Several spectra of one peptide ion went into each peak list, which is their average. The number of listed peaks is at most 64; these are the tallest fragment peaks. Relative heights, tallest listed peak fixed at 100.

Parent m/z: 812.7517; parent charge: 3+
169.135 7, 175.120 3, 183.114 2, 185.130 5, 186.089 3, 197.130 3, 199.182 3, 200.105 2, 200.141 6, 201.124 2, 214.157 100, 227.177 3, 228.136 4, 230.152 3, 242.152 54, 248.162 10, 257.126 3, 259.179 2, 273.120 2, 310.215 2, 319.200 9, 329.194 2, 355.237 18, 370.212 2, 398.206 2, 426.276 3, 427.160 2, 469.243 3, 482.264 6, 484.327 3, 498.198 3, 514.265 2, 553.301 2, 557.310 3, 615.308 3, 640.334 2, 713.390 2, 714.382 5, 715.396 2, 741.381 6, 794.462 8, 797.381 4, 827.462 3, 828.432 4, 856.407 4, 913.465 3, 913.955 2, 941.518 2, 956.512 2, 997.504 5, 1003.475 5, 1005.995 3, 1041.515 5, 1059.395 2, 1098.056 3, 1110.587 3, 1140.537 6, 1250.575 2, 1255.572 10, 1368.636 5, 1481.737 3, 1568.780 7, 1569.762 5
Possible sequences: {"[Carbamidomethyl]-ALLAGQSGISLIDHFDTSAYATK": 0.99}
Chemical formula: C108H170N28O36
Share of listed intensity explained: 76%
Cleavages seen: 17 of 22
Taxon: Escherichia coli
Order not shown by the fragments: A1-L2, G5-Q6, S7-I9, T22-K23
Fragment ions:
mz,ion
183.114,IS-18 internal
185.130,LA internal
186.089,GQ internal
199.182,LL-28 internal
201.124,IS internal
214.157,a2
227.177,LL internal
230.152,y2-18
242.152,b2
248.162,y2
257.126,AGQ internal
273.120,GQS internal
319.200,y3
355.237,b3
370.212,LAGQ internal
426.276,b4
482.264,y4
553.301,y5
640.334,y6
741.381,y7
856.407,y8
913.465,y17^2+
913.955,y17^2+ isotope
1003.475,y9
1005.995,y19^2+
1041.515,y20^2+
1098.056,y21^2+
1140.537,y10
1255.572,y11
1368.636,y12
1481.737,y13
1568.780,y14
1569.762,y14 isotope

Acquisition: Species: Escherichia coli. The fragments were produced by HCD.